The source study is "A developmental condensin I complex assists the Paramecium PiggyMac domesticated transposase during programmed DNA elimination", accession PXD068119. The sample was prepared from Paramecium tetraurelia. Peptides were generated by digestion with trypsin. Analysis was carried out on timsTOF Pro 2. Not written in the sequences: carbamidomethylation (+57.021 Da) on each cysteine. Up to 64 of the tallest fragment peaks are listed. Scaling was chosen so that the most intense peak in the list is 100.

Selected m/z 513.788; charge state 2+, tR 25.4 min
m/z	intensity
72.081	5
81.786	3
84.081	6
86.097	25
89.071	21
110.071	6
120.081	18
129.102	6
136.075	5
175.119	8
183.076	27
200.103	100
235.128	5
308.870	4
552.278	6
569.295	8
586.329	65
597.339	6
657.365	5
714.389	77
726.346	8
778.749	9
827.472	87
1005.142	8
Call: AQLGAPSNIR - 50%; else AQLGAPSNLR - 50%
These differ only by I and L, which have the same mass.
Measured neutral mass: 1025.561 Da
Ion assignments, taking the likeliest candidate: 86.097 is imm. L/I, 175.119 is y1, 183.076 is b2-NH3, 200.103 is b2, 586.329 is y5, 657.365 is y6, 714.389 is y7, 827.472 is y8